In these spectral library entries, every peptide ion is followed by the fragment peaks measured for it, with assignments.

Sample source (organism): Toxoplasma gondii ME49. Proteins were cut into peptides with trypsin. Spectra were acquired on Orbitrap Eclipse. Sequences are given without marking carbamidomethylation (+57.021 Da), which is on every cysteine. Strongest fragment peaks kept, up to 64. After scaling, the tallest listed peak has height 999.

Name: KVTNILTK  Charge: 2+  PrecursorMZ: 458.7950
84.044[61]
84.080[999] [immonium K-NH3]
86.096[391] [immonium L/I]
101.071[33]
101.107[59] [a1]
102.054[54]
110.070[46]
120.081[151]
126.055[40]
129.102[871] [y1-H2O]
130.086[136] [y1-NH3]
136.075[133]
143.117[50]
147.112[204] [y1]
159.076[37]
171.077[39]
175.118[111]
183.149[166]
189.087[100]
211.143[46] [b2-NH3]
215.139[63]
216.098[158]
217.082[48]
227.176[32]
228.171[43] [b2]
230.150[56] [y2-H2O]
248.160[268] [y2]
283.143[72]
297.156[41] [int. VTN-H2O]
315.167[90] [int. VTN]
329.182[216] [int. TNI]
361.245[145] [y3]
400.256[61]
401.215[230]
424.707[40]
426.235[87] [b4-NH3]
428.251[82] [int. VTNI]
442.268[95] [int. TNIL]
443.258[36] [b4]
450.283[130] [parent-NH3(2+)]
474.330[52] [y4]
511.328[33]
516.241[39]
528.352[43] [a5]
534.284[46]
539.320[120] [b5-NH3]
556.347[115] [b5]
588.371[46] [y5]
641.435[42] [a6]
645.288[76]
652.399[37] [b6-NH3]
663.327[51]
669.430[46] [b6]
671.409[49] [y6-H2O]
689.420[585] [y6]
690.331[53]
758.367[36]
770.481[58] [b7]
777.369[78]
788.488[396] [y7]
798.477[49]
815.391[47]
831.389[31]
848.402[122]
Assignment confidence: 0.99

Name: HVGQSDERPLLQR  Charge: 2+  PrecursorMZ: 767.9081
104.078[38]
110.071[155] [immonium H]
119.304[44]
137.143[56]
147.098[54]
175.118[209] [y1]
199.692[59]
209.139[275] [a2]
237.134[281] [b2]
253.093[106]
354.141[105]
456.269[82] [y7(2+)]
500.251[91]
504.087[77]
594.339[76]
595.333[80]
624.274[438] [b6]
626.399[243] [y5]
649.842[163] [y11(2+)]
664.429[97]
699.386[93] [y12(2+)]
711.370[73]
737.894[185]
750.388[298]
753.318[155] [b7]
758.890[594] [parent-H2O(2+)]
759.394[999] [parent-NH3(2+)]
782.496[133] [y6]
894.510[101] [y7-NH3]
909.415[111] [b8]
911.542[415] [y7]
1004.378[83]
1180.612[98]
1181.602[240]
1238.650[140]
1281.658[358] [y11-NH3]
1298.700[86] [y11]
1360.693[283] [b12]
Assignment confidence: 0.99

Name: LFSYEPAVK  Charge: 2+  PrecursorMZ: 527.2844
84.045[42] [immonium E-H2O]
84.081[82] [immonium K-NH3]
86.096[682] [immonium L/I]
101.071[21]
102.055[28] [immonium E]
110.071[52]
120.081[749] [immonium F]
129.102[186] [y1-H2O]
130.086[42] [y1-NH3]
136.075[59] [immonium Y]
147.113[88] [y1]
157.097[46]
169.097[96] [int. PA]
175.119[53]
185.165[27]
223.108[60] [int. SY-CO]
233.165[693] [a2]
235.108[40] [int. FS]
240.170[34]
246.181[76] [y2]
251.103[63] [int. SY]
252.134[21]
256.165[38]
261.160[169] [b2]
268.166[89] [int. PAV]
317.217[26] [y3]
351.199[20]
380.147[55] [int. SYE]
414.271[692] [y4]
420.199[24]
461.737[23] [y8-H2O(2+)]
524.286[27]
525.299[117] [y5-H2O]
543.313[70] [y5]
548.236[84]
575.781[26]
596.268[36]
619.307[24]
647.302[70]
684.312[64]
685.315[125]
706.376[160] [y6]
711.294[99]
775.404[28] [y7-H2O]
793.408[999] [y7]
797.396[48]
798.401[142]
803.393[33]
839.387[78]
897.467[64]
922.461[60] [y8-H2O]
940.471[283] [y8]
Assignment confidence: 0.99